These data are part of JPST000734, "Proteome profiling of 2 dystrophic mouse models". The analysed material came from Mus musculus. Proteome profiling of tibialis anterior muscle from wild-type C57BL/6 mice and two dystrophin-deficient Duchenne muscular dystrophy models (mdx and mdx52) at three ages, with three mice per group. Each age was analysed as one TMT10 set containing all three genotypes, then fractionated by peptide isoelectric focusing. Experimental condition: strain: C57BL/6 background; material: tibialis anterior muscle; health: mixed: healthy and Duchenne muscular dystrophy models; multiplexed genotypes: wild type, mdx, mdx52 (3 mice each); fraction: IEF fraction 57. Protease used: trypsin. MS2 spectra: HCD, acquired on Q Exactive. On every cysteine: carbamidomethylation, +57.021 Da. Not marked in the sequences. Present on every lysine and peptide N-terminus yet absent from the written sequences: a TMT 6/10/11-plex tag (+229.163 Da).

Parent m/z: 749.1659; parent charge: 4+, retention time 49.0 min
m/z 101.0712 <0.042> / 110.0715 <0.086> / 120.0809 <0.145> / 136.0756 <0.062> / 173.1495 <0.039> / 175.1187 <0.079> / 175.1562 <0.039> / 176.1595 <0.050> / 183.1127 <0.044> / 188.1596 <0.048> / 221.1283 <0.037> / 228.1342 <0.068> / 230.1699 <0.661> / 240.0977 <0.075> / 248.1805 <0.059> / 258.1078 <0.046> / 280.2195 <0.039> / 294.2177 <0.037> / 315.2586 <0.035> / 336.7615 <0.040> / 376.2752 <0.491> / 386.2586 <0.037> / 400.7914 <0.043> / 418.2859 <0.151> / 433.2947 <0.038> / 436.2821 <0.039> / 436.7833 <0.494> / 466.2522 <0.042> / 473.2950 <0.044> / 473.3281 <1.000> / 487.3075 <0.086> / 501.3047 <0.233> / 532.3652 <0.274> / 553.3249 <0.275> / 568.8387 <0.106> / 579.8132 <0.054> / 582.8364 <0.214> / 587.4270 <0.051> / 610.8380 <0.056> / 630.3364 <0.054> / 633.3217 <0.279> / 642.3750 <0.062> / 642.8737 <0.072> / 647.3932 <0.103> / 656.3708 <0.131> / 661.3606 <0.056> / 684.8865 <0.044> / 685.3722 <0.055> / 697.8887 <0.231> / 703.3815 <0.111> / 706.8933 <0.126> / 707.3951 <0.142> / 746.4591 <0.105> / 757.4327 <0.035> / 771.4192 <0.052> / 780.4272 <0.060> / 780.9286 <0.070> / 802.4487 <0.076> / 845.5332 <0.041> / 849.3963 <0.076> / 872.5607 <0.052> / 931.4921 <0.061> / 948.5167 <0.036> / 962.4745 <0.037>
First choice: KIGDEYFTFITDCKDPK
How sure: confident
Next best: -
Chemical formula: C126[13C]16H221N25[15N]4O38S
Calculated mass: 2992.6391 Da
Precursor mass error: -1.5 ppm
Share of listed intensity explained: 65%
Cleavages seen: 12 of 16
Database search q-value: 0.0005
Protein: T-complex protein 1 subunit gamma (Cct3, P80318)
Protein positions: 354-370
Organism: Mus musculus
Observed mass: 2992.634 Da
Annotation:
imm. F	120.0809
imm. Y	136.0756
tag ion	230.1699
b1++	294.2177
y1+	376.2752
b4++	436.7833
int KD	473.2950
y2+	473.3281
b5++	501.3047
y5++	553.3249
b6++	582.8364
b1+	587.4270
y6++	610.8380
int DCK	633.3217
b7++	656.3708
y7++	661.3606
b8-H2O++	697.8887
b8++	706.8933
b8++ isotope	707.3951
b9-H2O++	771.4192
b9++	780.4272
b9++ isotope	780.9286
b4+	872.5607